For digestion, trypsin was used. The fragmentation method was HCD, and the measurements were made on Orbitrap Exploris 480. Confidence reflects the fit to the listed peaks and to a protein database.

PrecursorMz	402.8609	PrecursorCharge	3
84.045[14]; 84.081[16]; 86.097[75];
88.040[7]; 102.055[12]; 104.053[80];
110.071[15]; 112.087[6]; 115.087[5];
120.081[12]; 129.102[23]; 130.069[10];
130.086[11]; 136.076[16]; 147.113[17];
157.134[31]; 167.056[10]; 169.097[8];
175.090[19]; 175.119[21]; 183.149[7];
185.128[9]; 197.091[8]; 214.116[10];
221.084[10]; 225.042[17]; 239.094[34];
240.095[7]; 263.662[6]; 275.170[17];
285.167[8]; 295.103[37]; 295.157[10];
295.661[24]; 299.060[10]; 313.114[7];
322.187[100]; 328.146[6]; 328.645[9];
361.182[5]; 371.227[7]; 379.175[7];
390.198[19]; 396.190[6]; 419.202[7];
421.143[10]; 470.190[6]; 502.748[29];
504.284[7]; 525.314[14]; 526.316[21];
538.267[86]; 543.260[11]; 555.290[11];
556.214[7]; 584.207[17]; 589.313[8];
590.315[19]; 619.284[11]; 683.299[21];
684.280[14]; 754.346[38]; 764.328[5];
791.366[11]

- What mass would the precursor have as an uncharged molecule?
  1205.561 Da, found by subtracting 1.00728 from the m/z and multiplying the difference by 3.

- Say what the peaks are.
  Imm-E-H2O at 84.045 | Imm-D at 88.040 | Imm-E at 102.055 | Imm-M at 104.053 | Imm-R-NH3 at 112.087 | Imm-F at 120.081 | a2+ at 175.090 | y1+ at 175.119 | int(AGR) at 285.167 | y2+ at 322.187 | y7++ at 396.190 | y3-H2O+ at 419.202 | int(PGAED) at 470.190 | y9++ at 502.748 | y10++ at 538.267 | y5-H2O+ at 619.284 | y7+ at 791.366

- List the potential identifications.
  - MAGRPGAEDFR: almost certain

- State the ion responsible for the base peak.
  m/z 322.187 = y2+; the last 2 residues (FR), charge 1+.

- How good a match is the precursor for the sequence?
  The computed m/z is 402.8610; the error is therefore -0.2 ppm.